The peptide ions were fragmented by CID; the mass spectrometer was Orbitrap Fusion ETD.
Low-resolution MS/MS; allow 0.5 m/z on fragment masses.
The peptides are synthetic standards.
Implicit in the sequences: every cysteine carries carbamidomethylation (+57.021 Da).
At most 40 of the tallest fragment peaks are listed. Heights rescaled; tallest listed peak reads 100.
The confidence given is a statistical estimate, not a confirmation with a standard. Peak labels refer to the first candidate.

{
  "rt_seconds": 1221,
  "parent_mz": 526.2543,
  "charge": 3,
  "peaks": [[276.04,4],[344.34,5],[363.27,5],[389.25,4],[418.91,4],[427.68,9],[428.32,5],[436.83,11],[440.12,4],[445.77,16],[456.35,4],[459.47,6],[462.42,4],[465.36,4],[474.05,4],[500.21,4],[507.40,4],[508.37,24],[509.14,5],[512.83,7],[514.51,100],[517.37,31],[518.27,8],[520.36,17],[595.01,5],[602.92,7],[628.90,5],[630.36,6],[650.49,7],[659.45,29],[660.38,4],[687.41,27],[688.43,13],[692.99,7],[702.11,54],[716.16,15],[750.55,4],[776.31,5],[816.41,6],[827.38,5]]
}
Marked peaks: 389.25 = y3+, 517.37 = y4+, 630.36 = y5+, 687.41 = y6+, 816.41 = y7+, 459.47 = y8++, 702.11 = y13++, 445.77 = b9++, 659.45 = b13++, 716.16 = b14++, 436.83 = b9-H2O++, 520.36 = p-H2O+++, 518.27 = y4+ iso1, 688.43 = y6+ iso1
Candidate sequences:
1. SSSSHSSTEGLQELK, confident
Modifications: none; Elemental formula: C63H105N19O28; Precursor mass error: +2.2 ppm; Intensity explained: 50%; Cleavages seen: 9 of 14; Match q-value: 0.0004; Residues whose order the peaks leave open: S3-S7